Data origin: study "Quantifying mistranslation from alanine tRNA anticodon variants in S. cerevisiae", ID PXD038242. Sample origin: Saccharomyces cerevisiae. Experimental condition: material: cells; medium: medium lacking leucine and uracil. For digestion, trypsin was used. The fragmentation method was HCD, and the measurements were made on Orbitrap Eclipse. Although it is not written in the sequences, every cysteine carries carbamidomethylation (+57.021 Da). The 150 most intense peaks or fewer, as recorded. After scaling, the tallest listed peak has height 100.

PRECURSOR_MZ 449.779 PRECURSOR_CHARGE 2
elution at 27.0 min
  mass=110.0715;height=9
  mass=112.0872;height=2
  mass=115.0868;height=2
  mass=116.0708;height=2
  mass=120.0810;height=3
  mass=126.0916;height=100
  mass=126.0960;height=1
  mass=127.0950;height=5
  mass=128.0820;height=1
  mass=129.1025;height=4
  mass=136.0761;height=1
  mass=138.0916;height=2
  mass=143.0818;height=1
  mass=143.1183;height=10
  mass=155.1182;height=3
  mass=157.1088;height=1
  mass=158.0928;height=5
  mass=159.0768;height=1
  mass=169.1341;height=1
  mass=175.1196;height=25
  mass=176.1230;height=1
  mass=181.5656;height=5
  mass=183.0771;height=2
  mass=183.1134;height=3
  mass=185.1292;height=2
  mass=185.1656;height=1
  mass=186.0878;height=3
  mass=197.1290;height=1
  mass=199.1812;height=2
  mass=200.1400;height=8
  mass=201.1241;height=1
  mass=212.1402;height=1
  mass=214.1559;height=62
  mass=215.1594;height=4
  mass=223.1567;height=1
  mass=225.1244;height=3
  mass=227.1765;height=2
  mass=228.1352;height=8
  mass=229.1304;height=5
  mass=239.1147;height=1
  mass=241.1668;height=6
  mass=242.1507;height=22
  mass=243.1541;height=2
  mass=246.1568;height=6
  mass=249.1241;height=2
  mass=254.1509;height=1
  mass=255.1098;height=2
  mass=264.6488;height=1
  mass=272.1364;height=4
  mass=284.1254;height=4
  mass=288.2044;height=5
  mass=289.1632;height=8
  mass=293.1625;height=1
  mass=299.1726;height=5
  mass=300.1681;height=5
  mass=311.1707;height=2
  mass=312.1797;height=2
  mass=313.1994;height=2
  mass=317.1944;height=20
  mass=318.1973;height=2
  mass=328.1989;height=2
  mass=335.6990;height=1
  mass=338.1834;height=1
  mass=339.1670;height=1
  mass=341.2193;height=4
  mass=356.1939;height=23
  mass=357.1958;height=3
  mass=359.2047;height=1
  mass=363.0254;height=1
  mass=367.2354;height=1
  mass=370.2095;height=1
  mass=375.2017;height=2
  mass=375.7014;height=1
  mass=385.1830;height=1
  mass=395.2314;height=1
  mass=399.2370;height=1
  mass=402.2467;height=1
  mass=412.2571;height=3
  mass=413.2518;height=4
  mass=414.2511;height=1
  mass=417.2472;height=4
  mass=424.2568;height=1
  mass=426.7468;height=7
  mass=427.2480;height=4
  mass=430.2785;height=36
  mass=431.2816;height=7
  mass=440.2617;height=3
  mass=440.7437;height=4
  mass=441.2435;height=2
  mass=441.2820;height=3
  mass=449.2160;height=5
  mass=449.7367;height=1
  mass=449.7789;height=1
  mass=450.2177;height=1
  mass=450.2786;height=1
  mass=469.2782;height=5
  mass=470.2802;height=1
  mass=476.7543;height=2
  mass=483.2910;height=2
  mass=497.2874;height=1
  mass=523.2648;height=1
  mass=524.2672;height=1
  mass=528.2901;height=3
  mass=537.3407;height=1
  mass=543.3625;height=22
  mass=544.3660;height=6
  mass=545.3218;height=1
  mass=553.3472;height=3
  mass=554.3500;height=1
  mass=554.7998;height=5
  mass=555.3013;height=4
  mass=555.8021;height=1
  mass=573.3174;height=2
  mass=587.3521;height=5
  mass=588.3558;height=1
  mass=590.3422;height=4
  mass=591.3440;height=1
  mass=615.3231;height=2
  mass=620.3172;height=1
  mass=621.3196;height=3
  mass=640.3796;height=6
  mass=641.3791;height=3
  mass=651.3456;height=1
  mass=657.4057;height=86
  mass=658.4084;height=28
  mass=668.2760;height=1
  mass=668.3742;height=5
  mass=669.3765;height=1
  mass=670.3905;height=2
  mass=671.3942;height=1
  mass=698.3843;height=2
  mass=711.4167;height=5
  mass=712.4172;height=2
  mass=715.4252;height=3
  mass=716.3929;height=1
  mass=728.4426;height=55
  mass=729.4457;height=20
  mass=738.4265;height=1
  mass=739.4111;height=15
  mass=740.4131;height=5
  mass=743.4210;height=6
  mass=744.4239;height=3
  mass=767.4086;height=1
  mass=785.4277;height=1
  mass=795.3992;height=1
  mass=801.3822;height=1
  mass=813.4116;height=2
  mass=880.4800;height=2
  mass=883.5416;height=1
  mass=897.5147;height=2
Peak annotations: [(112.0872, "immonium R-NH3"), (115.0868, "int(AA-CO)"), (126.0916, "immonium K(ac)-NH3"), (127.0950, "immonium K(ac)-NH3+i"), (143.0818, "int(AA)"), (143.1183, "a1"), (157.1088, "y1-H2O"), (158.0928, "y1-NH3"), (175.1196, "y1"), (176.1230, "y1+i"), (185.1292, "int(IA)"), (186.0878, "int(AN)"), (199.1812, "int(II-CO)"), (200.1400, "int(NI-CO)"), (214.1559, "a2"), (215.1594, "a2+i"), (225.1244, "b2-NH3"), (227.1765, "int(II)"), (228.1352, "int(NI)"), (229.1304, "y2-NH3"), (242.1507, "b2"), (243.1541, "b2+i"), (246.1568, "y2"), (299.1726, "int(ANI)"), (300.1681, "y3-NH3"), (317.1944, "y3"), (318.1973, "y3+i"), (328.1989, "a3"), (338.1834, "b3-H2O"), (339.1670, "b3-NH3"), (341.2193, "int(NII)"), (356.1939, "b3"), (357.1958, "b3+i"), (412.2571, "int(ANII)"), (413.2518, "y4-NH3"), (414.2511, "y4-NH3+i"), (430.2785, "y4"), (431.2816, "y4+i"), (441.2820, "a4"), (449.7789, "precursor(2+)"), (450.2786, "precursor(2+)+i"), (469.2782, "b4"), (470.2802, "b4+i"), (543.3625, "y5"), (544.3660, "y5+i"), (640.3796, "y6-NH3"), (641.3791, "y6-NH3+i"), (657.4057, "y6"), (658.4084, "y6+i"), (711.4167, "y7-NH3"), (712.4172, "y7-NH3+i"), (728.4426, "y7"), (729.4457, "y7+i")]
Best hit: K(ac)ANIIAAR
Estimated confidence: very strong, 98%
Alternative assignments: none close
Mods: acetylation on K1
Formula: C39H71N13O11
Bond coverage: 7 of 7
Observed mass: 897.543 Da